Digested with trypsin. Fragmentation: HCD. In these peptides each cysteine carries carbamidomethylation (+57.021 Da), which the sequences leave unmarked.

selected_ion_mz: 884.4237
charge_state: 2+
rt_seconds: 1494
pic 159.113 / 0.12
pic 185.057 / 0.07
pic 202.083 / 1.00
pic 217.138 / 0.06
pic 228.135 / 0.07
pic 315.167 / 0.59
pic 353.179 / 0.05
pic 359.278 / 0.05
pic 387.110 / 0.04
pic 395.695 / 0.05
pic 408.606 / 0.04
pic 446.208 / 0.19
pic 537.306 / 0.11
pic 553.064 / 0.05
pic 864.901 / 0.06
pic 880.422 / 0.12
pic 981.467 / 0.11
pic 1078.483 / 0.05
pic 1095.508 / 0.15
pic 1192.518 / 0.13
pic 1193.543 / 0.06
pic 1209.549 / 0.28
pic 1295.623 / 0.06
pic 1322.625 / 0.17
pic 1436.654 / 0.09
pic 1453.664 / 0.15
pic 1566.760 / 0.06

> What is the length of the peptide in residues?
Residues: 15.

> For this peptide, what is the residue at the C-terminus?
Lysine (K)

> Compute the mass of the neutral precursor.
1766.833 Da, i.e. (m/z − 1.00728) × 2.

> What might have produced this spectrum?
SNIMINNTNNDNYIK 0.99

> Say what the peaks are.
y4: 537.306
y7: 880.422
y8: 981.467
y9: 1095.508
y10: 1209.549
y11: 1322.625
y12: 1453.664
y13: 1566.760
b2: 202.083
b3: 315.167
b4: 446.208
y9-NH3: 1078.483
y10-NH3: 1192.518
y12-NH3: 1436.654
b2-NH3: 185.057
int(NI): 228.135